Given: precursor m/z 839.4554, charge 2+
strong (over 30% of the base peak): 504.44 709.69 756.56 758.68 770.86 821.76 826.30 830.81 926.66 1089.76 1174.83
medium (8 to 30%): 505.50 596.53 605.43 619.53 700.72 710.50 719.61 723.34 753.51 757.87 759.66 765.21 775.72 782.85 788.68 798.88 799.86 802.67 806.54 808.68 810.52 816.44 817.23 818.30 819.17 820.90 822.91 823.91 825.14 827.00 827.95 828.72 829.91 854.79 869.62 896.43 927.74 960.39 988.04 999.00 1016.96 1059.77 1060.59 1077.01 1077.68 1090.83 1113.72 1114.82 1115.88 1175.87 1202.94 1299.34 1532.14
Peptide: IFTNLYGIHDPFLK - 99%
Monoisotopic mass: 1676.8926 Da
Intensity explained: 41%
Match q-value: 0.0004
Measured neutral mass: 1676.896 Da
Stretches of unproven order: I1-F2, T3-N4, P11-K14
Annotated peaks: y4 at 504.44 | y4 13C at 505.50 | y5 at 619.53 | y12^2 at 709.69 | y6 at 756.56 | precursor-H2O^2 at 830.81 | y7 at 869.62 | y8 at 926.66 | y8 13C at 927.74 | b9 at 1059.77 | b9 13C at 1060.59 | y9 at 1089.76 | y9 13C at 1090.83 | b10 at 1174.83 | b10 13C at 1175.87 | y10 at 1202.94

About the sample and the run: organism=Selaginella moellendorffii. Recorded for this sample: run type: fraction series; material: green tissue; extract: native protein extract, size exclusion chromatography; fraction: SEC fraction 06. Enzyme: trypsin. The experiment used Orbitrap Fusion Lumos as its mass spectrometer. Fragments were measured at unit resolution, so match them within 0.5 m/z.